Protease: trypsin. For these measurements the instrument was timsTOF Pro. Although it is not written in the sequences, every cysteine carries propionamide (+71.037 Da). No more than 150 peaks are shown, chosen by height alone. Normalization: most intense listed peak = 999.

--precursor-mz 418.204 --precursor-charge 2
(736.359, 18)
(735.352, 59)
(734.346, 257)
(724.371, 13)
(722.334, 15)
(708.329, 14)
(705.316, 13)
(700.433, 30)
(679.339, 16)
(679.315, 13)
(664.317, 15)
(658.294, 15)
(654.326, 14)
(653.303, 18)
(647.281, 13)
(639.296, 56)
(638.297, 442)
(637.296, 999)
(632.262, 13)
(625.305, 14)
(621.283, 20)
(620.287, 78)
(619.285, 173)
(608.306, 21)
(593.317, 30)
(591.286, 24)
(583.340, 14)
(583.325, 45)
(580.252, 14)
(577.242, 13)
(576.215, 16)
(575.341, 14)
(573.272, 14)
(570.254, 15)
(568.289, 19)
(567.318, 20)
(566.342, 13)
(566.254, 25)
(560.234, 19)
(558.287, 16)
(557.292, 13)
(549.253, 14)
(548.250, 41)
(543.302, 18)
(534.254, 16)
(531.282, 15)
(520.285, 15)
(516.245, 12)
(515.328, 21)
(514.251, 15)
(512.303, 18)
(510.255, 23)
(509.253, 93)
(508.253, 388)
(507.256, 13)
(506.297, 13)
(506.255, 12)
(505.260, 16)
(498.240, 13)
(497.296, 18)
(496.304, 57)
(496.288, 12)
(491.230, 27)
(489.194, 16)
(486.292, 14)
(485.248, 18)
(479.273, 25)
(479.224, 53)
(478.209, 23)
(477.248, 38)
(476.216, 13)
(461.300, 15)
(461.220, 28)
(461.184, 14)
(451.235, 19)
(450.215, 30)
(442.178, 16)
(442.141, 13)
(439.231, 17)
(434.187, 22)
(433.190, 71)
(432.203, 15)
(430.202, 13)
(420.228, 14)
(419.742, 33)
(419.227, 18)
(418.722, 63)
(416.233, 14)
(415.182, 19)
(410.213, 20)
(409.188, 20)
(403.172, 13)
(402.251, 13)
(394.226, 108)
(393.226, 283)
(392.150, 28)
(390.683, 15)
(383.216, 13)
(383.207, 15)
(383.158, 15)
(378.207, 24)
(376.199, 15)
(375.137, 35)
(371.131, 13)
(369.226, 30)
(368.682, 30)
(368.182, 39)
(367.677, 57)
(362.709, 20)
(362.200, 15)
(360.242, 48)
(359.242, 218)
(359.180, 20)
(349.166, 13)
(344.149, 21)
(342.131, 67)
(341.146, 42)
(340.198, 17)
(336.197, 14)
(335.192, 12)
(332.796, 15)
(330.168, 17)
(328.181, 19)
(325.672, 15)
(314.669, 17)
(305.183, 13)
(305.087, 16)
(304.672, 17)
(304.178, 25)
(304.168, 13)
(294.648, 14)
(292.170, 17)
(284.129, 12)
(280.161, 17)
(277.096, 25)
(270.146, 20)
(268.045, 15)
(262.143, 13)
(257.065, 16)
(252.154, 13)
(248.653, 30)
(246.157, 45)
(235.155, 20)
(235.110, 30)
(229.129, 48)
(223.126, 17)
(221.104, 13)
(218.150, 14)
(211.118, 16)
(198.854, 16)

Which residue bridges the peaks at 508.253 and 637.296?
The peaks are 129.043 apart, matching glutamate (E) with residue mass 129.043.

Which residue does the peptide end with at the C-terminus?
Arginine, written R.

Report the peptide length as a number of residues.
Its length is 7 residues.

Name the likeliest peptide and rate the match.
TPEDFAR
Probability correct: 99%

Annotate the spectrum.
637.296 (y5); 638.297 (y5 iso1); 508.253 (y4); 393.226 (y3); 734.346 (y6); 619.285 (y5-H2O); 394.226 (y3 iso1); 509.253 (y4 iso1); 620.287 (y5-H2O iso1); 342.131 (int PED); 735.352 (y6 iso1); 367.677 (y6^2+); 639.296 (y5 iso2); 229.129 (y2-NH3); 246.157 (y2); 368.182 (y6^2+ iso1); 368.682 (y6^2+ iso2); 491.230 (y4-NH3); 510.255 (y4 iso2); 560.234 (int PEDFA); 736.359 (y6 iso2); 376.199 (y3-NH3)

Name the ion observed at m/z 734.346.
Ion y6 is the peak at m/z 734.346: the last 6 residues (PEDFAR), charge 1+.

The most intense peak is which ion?
Peak at m/z 637.296, assigned y5: the last 5 residues (EDFAR), charge 1+.

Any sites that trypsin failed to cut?
It has none.

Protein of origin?
Vacuolar protein sorting-associated protein VTA1 homolog (VTA1, Q9NP79), residues 265 to 271.